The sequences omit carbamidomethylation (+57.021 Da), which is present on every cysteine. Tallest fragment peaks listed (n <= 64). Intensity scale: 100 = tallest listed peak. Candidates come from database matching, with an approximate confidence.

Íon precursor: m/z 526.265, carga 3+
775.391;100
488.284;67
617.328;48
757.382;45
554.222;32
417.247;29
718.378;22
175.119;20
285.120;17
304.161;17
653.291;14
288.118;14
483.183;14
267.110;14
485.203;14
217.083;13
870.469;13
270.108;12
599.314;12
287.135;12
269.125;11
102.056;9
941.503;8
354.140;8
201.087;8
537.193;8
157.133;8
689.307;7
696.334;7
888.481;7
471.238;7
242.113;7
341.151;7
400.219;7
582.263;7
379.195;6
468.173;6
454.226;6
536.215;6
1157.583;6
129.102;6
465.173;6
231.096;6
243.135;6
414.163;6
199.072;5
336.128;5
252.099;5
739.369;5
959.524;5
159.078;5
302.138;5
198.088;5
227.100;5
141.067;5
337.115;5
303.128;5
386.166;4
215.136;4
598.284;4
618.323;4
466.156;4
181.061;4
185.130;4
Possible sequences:
  VSSQSEAIGTEALER - high
PTMs: none
Molecular formula: C64H109N19O27
Explained intensity: 70%
Cleavages seen: 10 of 14
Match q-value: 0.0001
Observed mass: 1575.773 Da
Residues the ladder does not order: S2-E6
Annotation: 775.391 -> y7, 488.284 -> y4, 617.328 -> y5, 757.382 -> y7-H2O, 417.247 -> y3, 718.378 -> y6, 175.119 -> y1, 285.120 -> internal SSQ-H2O, 304.161 -> y2, 288.118 -> internal SEA, 217.083 -> internal SE, 870.469 -> y8-H2O, 270.108 -> internal SEA-H2O, 599.314 -> y5-H2O, 287.135 -> y2-NH3, 102.056 -> Imm-E, 941.503 -> y9-H2O, 201.087 -> internal EA, 157.133 -> internal AI-CO, 689.307 -> b7, 888.481 -> y8, 400.219 -> y3-NH3, 379.195 -> y7-H2O^2, 1157.583 -> y11-H2O, 243.135 -> internal LE, 199.072 -> internal SE-H2O, 739.369 -> y14^2, 959.524 -> y9, 159.078 -> internal GT, 302.138 -> internal TEA, 141.067 -> internal GT-H2O, 303.128 -> internal SSQ, 185.130 -> internal AI

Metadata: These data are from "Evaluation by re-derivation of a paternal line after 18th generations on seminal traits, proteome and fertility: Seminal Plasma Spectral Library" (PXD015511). Sample organism: Oryctolagus cuniculus. Proteolysis: trypsin. The instrument was TripleTOF 5600.